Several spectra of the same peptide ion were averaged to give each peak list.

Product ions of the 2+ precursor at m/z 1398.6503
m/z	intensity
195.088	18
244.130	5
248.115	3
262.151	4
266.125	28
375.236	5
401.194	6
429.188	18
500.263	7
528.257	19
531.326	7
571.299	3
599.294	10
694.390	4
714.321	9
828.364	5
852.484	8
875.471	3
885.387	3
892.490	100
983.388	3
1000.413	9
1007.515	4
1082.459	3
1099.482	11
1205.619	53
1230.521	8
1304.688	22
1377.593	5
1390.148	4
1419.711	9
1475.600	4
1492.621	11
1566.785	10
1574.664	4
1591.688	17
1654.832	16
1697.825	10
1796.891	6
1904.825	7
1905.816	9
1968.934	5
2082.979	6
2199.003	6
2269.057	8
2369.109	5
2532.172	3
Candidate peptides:
* GHAYVADNGDVMFDVPTDPTYGVLSR (prob. 99%)
Mods: none; Formula: C123H182N32O41S; Theoretical neutral mass: 2795.2861 Da; Protein: Cysteine--tRNA ligase (cysS, P21888); Protein positions: 132-157; Organism: Escherichia coli
Explained peaks:
195.088	b2
248.115	b3-H2O
262.151	y2
266.125	b3
375.236	y3
401.194	a4
429.188	b4
500.263	a5
528.257	b5
531.326	y5
571.299	a6
599.294	b6
694.390	y6
714.321	b7
828.364	b8
875.471	y8-NH3
885.387	b9
892.490	y8
983.388	b10-NH3
1000.413	b10
1007.515	y9
1082.459	b11-NH3
1099.482	b11
1205.619	y11
1230.521	b12
1304.688	y12
1377.593	b13
1390.148	precursor-NH3++
1419.711	y13
1475.600	b14-NH3
1492.621	b14
1566.785	y14
1574.664	b15-NH3
1591.688	b15
1697.825	y15
1796.891	y16
1904.825	b18
1905.816	b18 13C
1968.934	y18
2082.979	y19
2269.057	y21

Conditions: Sample source (organism): Escherichia coli. Fragmentation type: HCD.